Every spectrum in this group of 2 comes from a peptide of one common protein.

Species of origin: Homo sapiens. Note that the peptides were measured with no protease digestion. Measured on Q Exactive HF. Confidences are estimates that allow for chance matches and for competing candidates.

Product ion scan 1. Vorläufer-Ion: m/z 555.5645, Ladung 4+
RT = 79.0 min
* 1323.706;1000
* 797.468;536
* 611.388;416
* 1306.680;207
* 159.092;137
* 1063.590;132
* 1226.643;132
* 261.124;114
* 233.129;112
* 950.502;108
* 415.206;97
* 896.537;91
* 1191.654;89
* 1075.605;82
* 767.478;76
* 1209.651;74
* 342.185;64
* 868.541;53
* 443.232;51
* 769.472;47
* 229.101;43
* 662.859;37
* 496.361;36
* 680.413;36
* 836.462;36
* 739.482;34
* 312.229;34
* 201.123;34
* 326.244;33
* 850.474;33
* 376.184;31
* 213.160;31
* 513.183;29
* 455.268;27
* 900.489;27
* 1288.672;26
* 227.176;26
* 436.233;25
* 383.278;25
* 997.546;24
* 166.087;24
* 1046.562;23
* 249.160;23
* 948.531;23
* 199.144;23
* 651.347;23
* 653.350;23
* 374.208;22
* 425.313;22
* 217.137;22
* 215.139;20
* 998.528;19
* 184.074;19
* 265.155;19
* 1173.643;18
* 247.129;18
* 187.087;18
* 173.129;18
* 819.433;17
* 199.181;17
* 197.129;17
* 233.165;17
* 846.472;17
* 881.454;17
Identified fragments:
376.184	y3 +KDN
651.347	y5 +FK
836.462	y7 +GK
950.502	y8 +N
1063.590	y9 +I
1226.643	y10 +Y
1323.706	y11 +P
383.278	b3 +RLI
496.361	b4 +L
611.388	b5 +D
797.468	b6 +W
896.537	b7 +V
819.433	y7-NH3
1046.562	y9-NH3
1306.680	y11-NH3
653.350	y11-H2O++
769.472	a6
868.541	a7
197.129	internal VP
199.181	internal LI-CO
227.176	internal LI
233.129	internal PY-CO
261.124	internal PY
374.208	internal PYI
159.092	imm. W
Call: RLILDWVPYINGKFKKDN
Conf.: confident

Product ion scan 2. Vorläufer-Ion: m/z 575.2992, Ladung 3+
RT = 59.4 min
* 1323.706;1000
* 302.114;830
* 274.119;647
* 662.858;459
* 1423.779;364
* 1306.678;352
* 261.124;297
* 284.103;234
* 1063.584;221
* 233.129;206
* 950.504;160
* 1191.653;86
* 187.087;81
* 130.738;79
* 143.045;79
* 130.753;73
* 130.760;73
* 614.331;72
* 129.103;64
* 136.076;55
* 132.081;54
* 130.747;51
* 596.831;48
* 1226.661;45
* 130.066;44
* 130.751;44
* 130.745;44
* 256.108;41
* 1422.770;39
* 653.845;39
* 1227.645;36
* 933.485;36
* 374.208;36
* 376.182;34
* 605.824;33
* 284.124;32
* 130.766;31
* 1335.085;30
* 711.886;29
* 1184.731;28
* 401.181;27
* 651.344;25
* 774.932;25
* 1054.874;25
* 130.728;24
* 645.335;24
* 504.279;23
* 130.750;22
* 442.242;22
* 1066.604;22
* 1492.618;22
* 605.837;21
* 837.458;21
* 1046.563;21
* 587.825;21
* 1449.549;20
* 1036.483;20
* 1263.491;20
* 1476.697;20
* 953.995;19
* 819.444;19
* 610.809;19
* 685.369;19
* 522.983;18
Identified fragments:
376.182	y3 +KDN
504.279	y4 +K
651.344	y5 +F
950.504	y8 +NGK
1063.584	y9 +I
1226.661	y10 +Y
1323.706	y11 +P
1422.770	y12 +V
711.886	y12++
302.114	b2 +DW
401.181	b3 +V
610.809	b10++
819.444	y7-NH3
933.485	y8-NH3
1046.563	y9-NH3
1306.678	y11-NH3
653.845	y11-NH3++
284.103	b2-H2O
274.119	a2
233.129	internal PY-CO
261.124	internal PY
374.208	internal PYI
136.076	imm. Y
Call: DWVPYINGKFKKDN
Conf.: confident

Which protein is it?
Cytochrome b-c1 complex subunit 10 (UQCR11, O14957).

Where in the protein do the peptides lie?
RLILDWVPYINGKFKKDN (39-56), DWVPYINGKFKKDN (43-56).

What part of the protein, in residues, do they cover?
The protein has 56 residues and they cover 18 of them (32%).